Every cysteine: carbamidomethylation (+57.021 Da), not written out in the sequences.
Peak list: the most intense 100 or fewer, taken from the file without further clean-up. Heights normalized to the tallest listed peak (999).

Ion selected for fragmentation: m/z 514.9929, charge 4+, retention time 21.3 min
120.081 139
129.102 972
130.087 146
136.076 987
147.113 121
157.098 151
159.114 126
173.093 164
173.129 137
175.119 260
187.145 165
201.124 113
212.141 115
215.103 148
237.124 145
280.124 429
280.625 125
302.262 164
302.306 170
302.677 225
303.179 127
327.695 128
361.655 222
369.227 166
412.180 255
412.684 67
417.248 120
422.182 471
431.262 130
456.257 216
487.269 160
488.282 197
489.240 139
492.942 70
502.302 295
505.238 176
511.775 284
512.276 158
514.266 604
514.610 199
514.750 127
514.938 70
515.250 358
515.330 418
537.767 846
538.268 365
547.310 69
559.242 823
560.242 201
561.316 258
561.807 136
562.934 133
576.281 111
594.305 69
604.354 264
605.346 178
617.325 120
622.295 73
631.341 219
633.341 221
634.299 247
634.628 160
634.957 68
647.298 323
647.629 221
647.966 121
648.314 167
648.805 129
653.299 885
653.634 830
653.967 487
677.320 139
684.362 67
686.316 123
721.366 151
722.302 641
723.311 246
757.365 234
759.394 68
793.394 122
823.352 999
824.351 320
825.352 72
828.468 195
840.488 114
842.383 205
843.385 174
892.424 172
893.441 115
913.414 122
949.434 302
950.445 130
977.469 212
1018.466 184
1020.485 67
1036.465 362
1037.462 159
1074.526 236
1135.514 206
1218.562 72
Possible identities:
1) VGSQYRLEDSVTYHCSR (99%)
PTMs: only the fixed ones
Molecular formula: C86H133N27O30S
Theoretical neutral mass: 2055.9432 Da
Precursor mass error: -0.4 ppm
Explained intensity: 44%
Backbone bonds with an ion: 7 of 16
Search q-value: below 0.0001
From protein: Complement factor B (CFB, P00751)
Residues: 177-193
Taxon: Homo sapiens
Residues the ladder does not order: S3-V11, C15-S16
What each peak is:
129.10  a2
136.08  immonium Y
157.10  b2
175.12  y1
280.12  y4++
280.63  y4++ 13C
361.66  y5++
412.18  y6++
412.68  y6++ 13C
422.18  y3
514.27  RLED internal
559.24  y4
560.24  y4 13C
561.32  QYRL internal
634.30  y15+++
653.30  y16+++
653.63  y16+++ 13C
653.97  y16+++ 13C2
722.30  y5
723.31  y5 13C
823.35  y6
824.35  y6 13C
825.35  y6 13C2

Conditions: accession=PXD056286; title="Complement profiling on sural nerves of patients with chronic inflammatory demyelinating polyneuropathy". Sample from Homo sapiens. Sample details: material: sural nerve. Protein digestion was performed with trypsin. Data were collected with HCD fragmentation on Q Exactive HF.